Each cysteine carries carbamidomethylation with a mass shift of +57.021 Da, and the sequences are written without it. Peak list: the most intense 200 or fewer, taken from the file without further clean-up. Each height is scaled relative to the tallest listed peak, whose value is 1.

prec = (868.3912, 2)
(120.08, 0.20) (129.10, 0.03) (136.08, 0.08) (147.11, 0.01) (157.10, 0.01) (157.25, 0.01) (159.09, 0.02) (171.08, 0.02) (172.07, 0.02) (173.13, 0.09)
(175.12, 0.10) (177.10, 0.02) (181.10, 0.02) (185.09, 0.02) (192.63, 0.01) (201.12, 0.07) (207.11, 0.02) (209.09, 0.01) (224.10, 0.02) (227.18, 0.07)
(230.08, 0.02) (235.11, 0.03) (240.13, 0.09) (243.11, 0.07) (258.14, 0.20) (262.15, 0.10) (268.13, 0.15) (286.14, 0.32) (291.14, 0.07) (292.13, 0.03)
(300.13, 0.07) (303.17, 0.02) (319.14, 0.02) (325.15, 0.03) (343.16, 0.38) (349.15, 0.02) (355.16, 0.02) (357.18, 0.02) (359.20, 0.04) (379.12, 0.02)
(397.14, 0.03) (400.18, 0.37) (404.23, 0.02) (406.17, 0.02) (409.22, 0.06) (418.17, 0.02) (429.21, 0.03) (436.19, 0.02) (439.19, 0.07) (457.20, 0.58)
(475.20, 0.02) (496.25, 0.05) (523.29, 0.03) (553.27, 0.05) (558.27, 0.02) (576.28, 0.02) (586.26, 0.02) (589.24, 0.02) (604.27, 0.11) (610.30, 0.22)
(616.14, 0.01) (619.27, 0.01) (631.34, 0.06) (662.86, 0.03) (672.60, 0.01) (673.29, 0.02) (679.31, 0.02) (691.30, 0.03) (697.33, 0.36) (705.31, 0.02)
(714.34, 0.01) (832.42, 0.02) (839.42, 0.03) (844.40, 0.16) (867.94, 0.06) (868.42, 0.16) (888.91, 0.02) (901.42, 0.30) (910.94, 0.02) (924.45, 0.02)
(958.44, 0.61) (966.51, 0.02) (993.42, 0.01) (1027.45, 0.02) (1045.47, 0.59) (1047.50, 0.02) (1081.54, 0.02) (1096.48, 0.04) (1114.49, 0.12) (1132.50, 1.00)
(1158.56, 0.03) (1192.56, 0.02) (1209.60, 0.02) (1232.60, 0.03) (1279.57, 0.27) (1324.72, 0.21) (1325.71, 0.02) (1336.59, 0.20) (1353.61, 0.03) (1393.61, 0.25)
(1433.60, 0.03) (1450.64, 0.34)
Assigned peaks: y1 at 175.12; y2 at 262.15; y3 at 409.22; y4 at 496.25; y5 at 553.27; y6 at 610.30; y7 at 697.33; y8 at 844.40; y9 at 901.42; y10 at 958.44; y11 at 1045.47; y12 at 1132.50; y13 at 1279.57; y14 at 1336.59; y15 at 1393.61; y16 at 1450.64; b3 at 286.14; b4 at 343.16; b5 at 400.18; b6 at 457.20; b7 at 604.27; b8 at 691.30; y11-H2O at 1027.45; y12-H2O at 1114.49; y16-NH3 at 1433.60; b3-H2O at 268.13; b4-H2O at 325.15; b6-H2O at 439.19; b7-H2O at 586.26; b8-H2O at 673.29; a3 at 258.14; a6 at 429.21; a7 at 576.28; internal GGG at 172.07; internal SL-CO at 173.13; internal SL at 201.12; internal FS-CO at 207.11; internal FS at 235.11; internal GFS at 292.13; internal GGGF at 319.14; internal GGFS at 349.15; immonium F at 120.08
Interpretation: (+27.99)-GSLGGGFSSGGFSGGSFSR, probability 85%
Elemental formula: C74H106N22O27
Matched intensity: 80%
Bond coverage: 16 of 18
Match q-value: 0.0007
Protein match: Keratin, type I cytoskeletal 10 (KRT10, P13645)
Position in protein: 41-59

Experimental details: Source species: Sordaria macrospora. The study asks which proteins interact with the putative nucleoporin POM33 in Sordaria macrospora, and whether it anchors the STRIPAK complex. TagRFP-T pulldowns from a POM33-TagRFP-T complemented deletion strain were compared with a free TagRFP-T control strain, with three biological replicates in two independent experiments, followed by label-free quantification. Recorded for this sample: material: mycelium; medium: biomalt maize medium (BMM), liquid; time: 3 days growth; extract: anti-TagRFP-T pulldown, in-gel tryptic digest. Peptides were produced with trypsin as the protease. Instrument: Q Exactive HF. Fragment peaks have been charge-reduced to 1+ wherever their charge could be determined.